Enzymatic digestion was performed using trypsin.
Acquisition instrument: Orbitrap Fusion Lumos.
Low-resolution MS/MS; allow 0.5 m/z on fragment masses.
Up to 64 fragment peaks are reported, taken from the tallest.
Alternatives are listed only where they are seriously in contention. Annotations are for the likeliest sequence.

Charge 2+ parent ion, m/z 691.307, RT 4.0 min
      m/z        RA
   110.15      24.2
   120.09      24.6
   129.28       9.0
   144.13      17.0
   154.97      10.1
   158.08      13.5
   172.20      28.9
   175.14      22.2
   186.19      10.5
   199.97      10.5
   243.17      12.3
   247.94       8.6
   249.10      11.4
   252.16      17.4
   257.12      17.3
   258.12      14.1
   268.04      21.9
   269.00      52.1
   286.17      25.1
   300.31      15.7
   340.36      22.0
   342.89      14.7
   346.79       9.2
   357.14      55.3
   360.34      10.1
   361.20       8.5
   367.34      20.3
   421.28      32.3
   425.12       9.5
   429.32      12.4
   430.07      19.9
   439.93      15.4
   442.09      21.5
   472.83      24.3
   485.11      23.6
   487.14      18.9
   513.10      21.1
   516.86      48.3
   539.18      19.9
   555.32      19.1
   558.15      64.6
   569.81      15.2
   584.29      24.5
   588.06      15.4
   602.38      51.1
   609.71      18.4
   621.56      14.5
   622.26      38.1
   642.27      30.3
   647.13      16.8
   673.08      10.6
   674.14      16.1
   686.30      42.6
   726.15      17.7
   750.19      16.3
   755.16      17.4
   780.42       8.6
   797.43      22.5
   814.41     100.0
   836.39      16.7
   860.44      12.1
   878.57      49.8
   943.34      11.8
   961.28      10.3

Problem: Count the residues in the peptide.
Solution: 11 residues long.

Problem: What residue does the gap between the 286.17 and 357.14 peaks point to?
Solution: Gap: 70.97 | Match: alanine (A) | Residue mass: 71.04

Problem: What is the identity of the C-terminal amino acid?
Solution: Arginine [R].

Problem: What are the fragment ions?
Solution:
y1+ +R	175.14
y3+ +YM(ox)	485.11
y4+ +H	622.26
y6+ +QQ	878.57
y6++	439.93
b2+ +NG	172.20
b3+ +N	286.17
b4+ +A	357.14
y1-NH3+	158.08
b2-NH3+	154.97
b3-H2O+	268.04
a2+	144.13
immonium H	110.15
immonium F	120.09

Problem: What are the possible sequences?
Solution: NGNAFQQHYM(ox)R
Est. probability: 99%

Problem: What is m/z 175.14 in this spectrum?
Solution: Ion: y1+. m/z: 175.14. Corresponds to the last residue (R), charge 1+.